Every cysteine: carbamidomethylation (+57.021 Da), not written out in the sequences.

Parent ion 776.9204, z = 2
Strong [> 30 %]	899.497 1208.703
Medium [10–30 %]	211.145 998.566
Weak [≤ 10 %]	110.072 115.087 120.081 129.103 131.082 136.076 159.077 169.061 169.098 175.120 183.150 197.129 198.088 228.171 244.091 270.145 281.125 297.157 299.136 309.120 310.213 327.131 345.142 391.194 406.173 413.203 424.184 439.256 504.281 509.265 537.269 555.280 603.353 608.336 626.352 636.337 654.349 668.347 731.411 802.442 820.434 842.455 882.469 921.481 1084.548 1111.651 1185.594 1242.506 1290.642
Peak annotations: 175.120 is y1 | 391.194 is y3 | 504.281 is y4 | 603.353 is y5 | 731.411 is y6 | 802.442 is y7 | 899.497 is y8 | 998.566 is y9 | 1111.651 is y10 | 1208.703 is y11 | 244.091 is b3 | 345.142 is b4 | 555.280 is b6 | 654.349 is b7 | 882.469 is y8-NH3 | 169.061 is b2-H2O | 327.131 is b4-H2O | 424.184 is b5-H2O | 537.269 is b6-H2O | 636.337 is b7-H2O | 159.077 is a2 | 626.352 is a7 | 169.098 is int PA | 183.150 is int PL-CO | 197.129 is int VP | 211.145 is int PL | 297.157 is int PAQ | 310.213 is int PLV
Candidate peptides:
1) EGGTPLVPAQVLSER	very strong, 99%
Modified residues: none
Monoisotopic mass: 1551.8257 Da
Precursor error: +0.4 ppm
Share of listed intensity explained: 84%
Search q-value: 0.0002
Measured neutral mass: 1551.826 Da
Order taken from the database: E1-G3, S13-E14

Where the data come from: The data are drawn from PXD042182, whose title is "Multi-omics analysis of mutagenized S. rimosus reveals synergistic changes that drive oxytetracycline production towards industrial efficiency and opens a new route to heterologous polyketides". Sampled organism(s): Streptomyces rimosus subsp. rimosus. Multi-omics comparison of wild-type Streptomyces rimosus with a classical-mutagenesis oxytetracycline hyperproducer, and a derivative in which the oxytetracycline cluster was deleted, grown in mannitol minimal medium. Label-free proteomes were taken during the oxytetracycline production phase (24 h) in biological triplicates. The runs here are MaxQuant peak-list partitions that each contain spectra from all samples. Sample details: material: cells. Proteins were subjected to digestion with trypsin. MS used: Q Exactive HF. Fragment m/z values are singly charged equivalents where a charge could be assigned, and as recorded otherwise.